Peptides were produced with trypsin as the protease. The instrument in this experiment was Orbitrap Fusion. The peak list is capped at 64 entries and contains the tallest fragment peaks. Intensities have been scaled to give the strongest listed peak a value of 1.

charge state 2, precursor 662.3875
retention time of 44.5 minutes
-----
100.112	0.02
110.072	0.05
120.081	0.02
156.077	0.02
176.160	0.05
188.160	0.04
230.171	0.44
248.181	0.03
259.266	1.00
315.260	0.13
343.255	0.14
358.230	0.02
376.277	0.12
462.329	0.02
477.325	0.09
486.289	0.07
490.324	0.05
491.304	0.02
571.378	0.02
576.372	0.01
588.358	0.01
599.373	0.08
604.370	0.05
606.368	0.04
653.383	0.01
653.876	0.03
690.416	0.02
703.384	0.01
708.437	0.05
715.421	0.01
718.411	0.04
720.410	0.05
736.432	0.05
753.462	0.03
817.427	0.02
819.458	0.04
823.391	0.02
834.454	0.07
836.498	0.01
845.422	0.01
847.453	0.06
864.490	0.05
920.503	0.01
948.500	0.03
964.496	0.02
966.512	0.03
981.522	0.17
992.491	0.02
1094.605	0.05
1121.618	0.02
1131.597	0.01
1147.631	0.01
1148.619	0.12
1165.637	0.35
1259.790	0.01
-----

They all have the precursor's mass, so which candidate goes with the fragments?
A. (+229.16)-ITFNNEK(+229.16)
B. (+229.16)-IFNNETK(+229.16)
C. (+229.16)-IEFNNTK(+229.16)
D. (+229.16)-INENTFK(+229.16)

Best fit: B
Matches among the b and y ions: 5 for A, 12 for B, 6 for C and 4 for D.

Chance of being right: 0.99
Explained peaks:
120.081: imm F
230.171: cleaved tag
315.260: a_1
343.255: b_1
376.277: y_1
462.329: a_2
477.325: y_2
490.324: b_2
576.372: a_3
588.358: y_3-H2O
604.370: b_3
606.368: y_3
653.383: precursor-H2O²⁺
653.876: precursor-NH3²⁺
690.416: a_4
703.384: y_4-NH3
718.411: b_4
720.410: y_4
817.427: y_5-NH3
819.458: a_5
834.454: y_5
847.453: b_5
920.503: a_6
948.500: b_6
964.496: y_6-NH3
981.522: y_6
Probably mixed in: (+229.16)-QQLHQFQNQLDK(+229.16), 3+, precursor 662.37. Ions: b_2 486.289, y_2 491.304, b_3 599.373, b_4 736.432, b_5 864.490, y_7 1121.618